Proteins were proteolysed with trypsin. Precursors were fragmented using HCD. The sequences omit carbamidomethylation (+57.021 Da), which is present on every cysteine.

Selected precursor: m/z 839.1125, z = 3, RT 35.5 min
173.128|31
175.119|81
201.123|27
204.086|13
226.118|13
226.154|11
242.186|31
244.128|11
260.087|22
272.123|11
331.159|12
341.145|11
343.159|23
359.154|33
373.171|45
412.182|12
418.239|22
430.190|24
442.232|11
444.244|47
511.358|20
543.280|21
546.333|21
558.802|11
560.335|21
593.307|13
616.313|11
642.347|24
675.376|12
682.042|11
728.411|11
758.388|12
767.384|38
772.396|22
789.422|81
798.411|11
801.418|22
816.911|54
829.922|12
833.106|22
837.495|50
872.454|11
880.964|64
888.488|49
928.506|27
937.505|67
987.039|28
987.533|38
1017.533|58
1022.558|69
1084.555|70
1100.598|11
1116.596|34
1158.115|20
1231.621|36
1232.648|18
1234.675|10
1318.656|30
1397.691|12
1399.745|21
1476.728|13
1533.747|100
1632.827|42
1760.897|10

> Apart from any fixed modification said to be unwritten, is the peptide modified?
No, none to report.

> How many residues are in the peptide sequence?
24 residues in total.

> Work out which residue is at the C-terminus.
Arginine, R.

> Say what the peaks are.
173.128 (a2); 175.119 (y1); 201.123 (b2); 242.186 (int. LK); 244.128 (int. KD); 260.087 (int. SDG); 272.123 (int. DGV); 343.159 (int. EVN); 359.154 (int. SDGV); 373.171 (b4); 418.239 (y3); 442.232 (int. VEVN); 543.280 (b6); 546.333 (y4); 558.802 (y9++); 616.313 (y10++); 642.347 (b7); 675.376 (y5); 767.384 (y14++); 772.396 (y6-NH3); 789.422 (y6); 801.418 (y23+++); 816.911 (y15++); 833.106 (prec-H2O+++); 872.454 (y16-NH3++); 880.964 (y16++); 888.488 (y7); 928.506 (y17-H2O++); 937.505 (y17++); 987.039 (y18++); 987.533 (y18++ M+1); 1017.533 (y8); 1022.558 (y19++); 1100.598 (y21++); 1116.596 (y9); 1158.115 (y22++); 1231.621 (y10); 1318.656 (y11); 1399.745 (b15); 1476.728 (y13); 1533.747 (y14); 1632.827 (y15); 1760.897 (y16)

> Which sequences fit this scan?
LSDGVAVLKVGGTSDVEVNEKKDR (almost certain)